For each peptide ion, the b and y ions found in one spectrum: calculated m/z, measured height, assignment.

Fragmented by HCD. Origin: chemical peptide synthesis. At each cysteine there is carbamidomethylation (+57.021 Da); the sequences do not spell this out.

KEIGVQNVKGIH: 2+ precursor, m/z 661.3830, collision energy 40
  156.077=1000 <y1>
  258.145=102 <b2>
  269.161=49 <y2>
  326.182=97 <y3>
  371.229=78 <b3>
  454.277=100 <y4>
  527.306=29 <b10^2+>
  795.447=25 <y7>
  894.516=19 <y8>
  951.537=53 <y9>

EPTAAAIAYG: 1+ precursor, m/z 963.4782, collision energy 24
  239.103=23 <y2>
  310.140=41 <y3>
  328.150=17 <b3>
  399.187=54 <b4>
  423.224=23 <y4>
  470.225=227 <b5>
  494.261=34 <y5>
  541.262=792 <b6>
  565.298=31 <y6>
  636.335=492 <y7>
  654.346=1000 <b7>
  725.383=984 <b8>
  834.436=7 <y9>
  888.446=527 <b9>

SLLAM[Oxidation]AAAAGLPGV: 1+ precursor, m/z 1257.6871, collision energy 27
  272.160=262 <y3>
  385.245=78 <y4>
  513.303=47 <y6>
  532.280=111 <b5>
  584.340=112 <y7>
  603.317=237 <b6>
  655.377=55 <y8>
  674.354=358 <b7>
  726.414=91 <y9>
  745.391=344 <b8>
  816.428=354 <b9>
  873.450=1000 <y10>
  986.534=469 <b11>

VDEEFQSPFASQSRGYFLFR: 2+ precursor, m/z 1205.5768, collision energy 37
  175.119=1000 <y1>
  215.103=476 <b2>
  322.187=181 <y2>
  344.145=586 <b3>
  473.188=454 <b4>
  582.340=148 <y4>
  620.256=143 <b5>
  666.346=138 <y11^2+>
  788.407=296 <y13^2+>
  802.425=416 <y6>
  969.487=279 <y16^2+>
  1034.008=188 <y17^2+>
  1098.529=456 <y18^2+>

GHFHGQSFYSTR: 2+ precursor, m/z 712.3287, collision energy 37
  175.119=114 <y1>
  195.088=1000 <b2>
  276.167=27 <y2>
  342.156=536 <b3>
  363.199=44 <y3>
  479.215=42 <b4>
  526.262=60 <y4>
  536.236=27 <b5>
  541.754=197 <y9^2+>
  615.289=43 <y10^2+>
  664.295=27 <b6>
  673.330=62 <y5>
  683.818=12 <y11^2+>
  760.362=145 <y6>
  888.421=152 <y7>
  898.395=10 <b8>
  945.442=869 <y8>
  1082.501=629 <y9>
  1229.570=278 <y10>

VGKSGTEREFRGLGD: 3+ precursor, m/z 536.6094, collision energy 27
  134.045=16 <y1>
  157.097=59 <b2>
  191.066=19 <y2>
  285.192=50 <b3>
  372.224=44 <b4>
  408.222=13 <b8^2+>
  472.743=14 <b9^2+>
  475.246=40 <y8^2+>
  517.273=7 <y5>
  539.767=7 <y9^2+>
  590.291=17 <y10^2+>
  618.802=197 <y11^2+>
  624.328=9 <b11^2+>
  659.336=7 <b7>
  662.318=1000 <y12^2+>
  664.341=17 <y6>
  726.365=233 <y13^2+>
  737.892=7 <b14^2+>
  754.876=827 <y14^2+>
  793.384=6 <y7>

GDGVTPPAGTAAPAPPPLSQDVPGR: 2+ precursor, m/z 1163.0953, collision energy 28
  173.056=1 <b2>
  175.119=15 <y1>
  230.077=9 <b3>
  232.140=10 <y2>
  329.146=23 <b4>
  329.193=312 <y3>
  428.262=120 <y4>
  430.193=74 <b5>
  527.246=30 <b6>
  543.289=29 <y5>
  624.299=8 <b7>
  665.859=4 <y13^2+>
  671.347=25 <y6>
  695.336=58 <b8>
  701.378=3 <y14^2+>
  752.357=34 <b9>
  758.379=34 <y7>
  853.405=35 <b10>
  871.463=4 <y8>
  899.976=14 <y19^2+>
  924.442=55 <b11>
  948.502=1000 <y20^2+>
  968.516=28 <y9>
  995.479=177 <b12>
  999.026=77 <y21^2+>
  1065.569=43 <y10>
  1077.071=4 <y23^2+>
  1092.532=7 <b13>
  1162.621=306 <y11>
  1233.659=16 <y12>
  1260.622=11 <b15>
  1330.711=348 <y13>
  1357.675=5 <b16>
  1401.749=75 <y14>
  1472.786=40 <y15>
  1567.812=9 <b18>
  1573.833=20 <y16>
  1630.855=29 <y17>
  1701.892=6 <y18>
  1782.902=3 <b20>
  1798.945=23 <y19>
  1895.997=35 <y20>
  1897.929=13 <b21>
  1997.045=8 <y21>

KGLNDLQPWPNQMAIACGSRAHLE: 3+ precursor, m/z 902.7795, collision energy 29
  148.060=63 <y1>
  261.145=107 <y2>
  299.208=43 <b3>
  385.214=85 <b7^2+>
  398.203=62 <y3>
  433.740=73 <b8^2+>
  465.217=76 <y8^2+>
  469.241=54 <y4>
  500.735=85 <y9^2+>
  528.278=91 <b5>
  557.277=99 <y10^2+>
  592.796=86 <y11^2+>
  625.342=34 <y5>
  641.362=154 <b6>
  658.316=39 <y12^2+>
  696.357=273 <b12^2+>
  722.345=45 <y13^2+>
  761.877=120 <b13^2+>
  769.420=1000 <b7>
  797.396=175 <b14^2+>
  827.893=465 <y15^2+>
  866.473=41 <b8>
  920.933=47 <y16^2+>
  929.426=366 <y8>
  969.459=273 <y17^2+>
  969.472=273 <b17^2+>
  1000.463=625 <y9>
  1052.552=730 <b9>
  1113.547=342 <y10>
  1155.068=90 <b21^2+>
  1184.584=301 <y11>
  1223.597=65 <b22^2+>
  1263.648=56 <b11>
  1289.618=56 <y23^2+>
  1315.625=115 <y12>

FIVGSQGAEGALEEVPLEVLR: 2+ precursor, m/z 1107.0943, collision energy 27
  175.119=76 <y1>
  261.160=155 <b2>
  288.203=42 <y2>
  360.228=41 <b3>
  387.271=60 <y3>
  632.340=73 <b6>
  689.362=52 <b7>
  726.451=1000 <y6>
  760.399=84 <b8>
  825.519=250 <y7>
  855.457=92 <y16^2+>
  889.441=127 <b9>
  927.484=83 <y18^2+>
  946.463=54 <b10>
  954.562=171 <y8>
  977.018=261 <y19^2+>
  1017.500=122 <b11>
  1083.604=250 <y9>
  1196.688=281 <y10>
  1267.726=114 <y11>
  1324.747=432 <y12>
  1388.669=102 <b14>
  1453.790=217 <y13>
  1487.738=104 <b15>
  1524.827=127 <y14>
  1581.848=363 <y15>